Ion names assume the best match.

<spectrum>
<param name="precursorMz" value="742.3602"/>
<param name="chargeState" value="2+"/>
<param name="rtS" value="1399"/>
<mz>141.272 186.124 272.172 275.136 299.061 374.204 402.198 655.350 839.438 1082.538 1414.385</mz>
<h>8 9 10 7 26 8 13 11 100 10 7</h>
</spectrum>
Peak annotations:
272.172 y2
275.136 a3
374.204 a4
402.198 b4
655.350 y6
839.438 y8
1082.538 y10
Match: TSNVQDPSPSQAPR - 0.90
Chemical formula: C60H98N20O24; Intensity explained: 76%; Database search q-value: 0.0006; Order not fixed by the main ion series: T1-V4, Q5-D6, P7-S8, P9-A12, P13-R14

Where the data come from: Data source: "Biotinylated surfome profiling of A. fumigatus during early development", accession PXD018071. Organism of origin: Aspergillus fumigatus CEA10. The peptides come from proteins digested with trypsin. The mass spectrometer used for acquisition was Q Exactive HF.